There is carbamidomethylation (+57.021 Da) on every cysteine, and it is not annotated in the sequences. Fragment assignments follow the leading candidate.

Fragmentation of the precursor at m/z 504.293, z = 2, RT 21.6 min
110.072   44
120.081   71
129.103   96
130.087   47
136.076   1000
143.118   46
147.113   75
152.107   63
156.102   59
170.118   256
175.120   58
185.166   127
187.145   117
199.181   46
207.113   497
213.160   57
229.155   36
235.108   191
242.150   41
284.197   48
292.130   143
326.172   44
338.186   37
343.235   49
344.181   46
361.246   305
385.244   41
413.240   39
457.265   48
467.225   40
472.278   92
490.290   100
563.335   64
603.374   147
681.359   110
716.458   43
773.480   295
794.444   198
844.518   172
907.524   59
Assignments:
129.10 → y1-H2O
130.09 → y1-NH3
136.08 → immonium Y
147.11 → y1
207.11 → a2
235.11 → b2
242.15 → internal AGL
284.20 → internal GLL
292.13 → b3
326.17 → internal EK[hydroxyisobutyryl]-H2O
343.24 → y2-H2O
344.18 → internal EK[hydroxyisobutyryl]
361.25 → y2
413.24 → internal GLLE
457.27 → internal LEK[hydroxyisobutyryl]
472.28 → y3-H2O
490.29 → y3
603.37 → y4
716.46 → y5
773.48 → y6
844.52 → y7
Plausible peptides:
#1 YAGLLEK[hydroxyisobutyryl]K (90%)
Modifications: hydroxyisobutyrylation on K7; Formula: C47H78N10O14; Explained intensity: 70%; Backbone bonds with an ion: 7 of 7; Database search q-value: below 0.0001; Protein match: Platelet-activating factor acetylhydrolase IB subunit beta (Pafah1b1, P63005); Measured neutral mass: 1006.571 Da; Stretches of unproven order: none

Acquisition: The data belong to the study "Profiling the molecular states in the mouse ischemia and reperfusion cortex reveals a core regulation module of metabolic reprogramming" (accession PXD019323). The sample was sourced from Mus musculus. Protein digestion was performed with trypsin. The measurements used Q Exactive Plus as the mass spectrometer and HCD for fragmentation.